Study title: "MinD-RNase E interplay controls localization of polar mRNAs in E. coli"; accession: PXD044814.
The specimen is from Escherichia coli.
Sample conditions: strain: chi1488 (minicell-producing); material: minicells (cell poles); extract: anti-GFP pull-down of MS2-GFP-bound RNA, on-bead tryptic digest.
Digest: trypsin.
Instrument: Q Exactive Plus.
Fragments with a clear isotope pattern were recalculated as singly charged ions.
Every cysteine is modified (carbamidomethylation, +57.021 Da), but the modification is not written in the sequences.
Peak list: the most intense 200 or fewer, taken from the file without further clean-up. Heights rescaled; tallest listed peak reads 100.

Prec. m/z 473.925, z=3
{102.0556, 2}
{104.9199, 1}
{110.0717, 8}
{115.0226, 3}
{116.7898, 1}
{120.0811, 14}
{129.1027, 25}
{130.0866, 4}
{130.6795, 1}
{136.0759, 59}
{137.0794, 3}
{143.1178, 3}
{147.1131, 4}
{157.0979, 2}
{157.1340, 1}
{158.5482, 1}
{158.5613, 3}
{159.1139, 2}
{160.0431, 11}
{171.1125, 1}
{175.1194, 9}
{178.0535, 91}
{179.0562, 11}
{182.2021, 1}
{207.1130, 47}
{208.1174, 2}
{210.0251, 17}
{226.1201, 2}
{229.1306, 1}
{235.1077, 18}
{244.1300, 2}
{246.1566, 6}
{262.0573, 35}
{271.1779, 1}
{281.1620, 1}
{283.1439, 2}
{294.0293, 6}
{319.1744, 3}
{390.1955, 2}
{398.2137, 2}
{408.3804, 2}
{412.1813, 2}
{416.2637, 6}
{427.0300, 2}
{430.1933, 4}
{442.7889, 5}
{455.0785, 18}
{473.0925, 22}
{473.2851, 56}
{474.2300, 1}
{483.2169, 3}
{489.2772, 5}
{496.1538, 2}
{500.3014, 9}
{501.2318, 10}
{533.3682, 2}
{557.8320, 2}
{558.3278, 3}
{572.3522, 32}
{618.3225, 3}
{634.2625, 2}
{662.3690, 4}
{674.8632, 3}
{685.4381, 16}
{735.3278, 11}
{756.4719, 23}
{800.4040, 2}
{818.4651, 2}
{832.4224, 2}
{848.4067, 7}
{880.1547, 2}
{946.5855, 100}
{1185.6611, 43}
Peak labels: 175.1194 y1 +R; 246.1566 y2 +A; 416.2637 y4 +GI; 572.3522 y6 +VG; 685.4381 y7 +I; 756.4719 y8 +A; 442.7889 y9²⁺ +K; 500.3014 y10²⁺ +D; 1185.6611 y12 +AD; 674.8632 y13²⁺ +Y; 235.1077 b2 +AY; 735.3278 b7; 848.4067 b8 +I; 229.1306 y2-NH3; 207.1130 a2; 129.1027 internal VG-CO; 143.1178 internal GI-CO; 157.0979 internal VG; 171.1125 internal GI; 244.1300 internal DK; 430.1933 internal ADDK; 136.0759 immonium Y; 137.0794 immonium Y iso1; 208.1174 a2 iso1
ID: AYADDKAIVGGIAR
Certainty: confident
Other contenders: none found
Modified residues: none
Matched intensity: 41%
Cleavages seen: 10 of 13
From protein: Acetyl-coenzyme A carboxylase carboxyl transferase subunit alpha (accA, P0ABD6)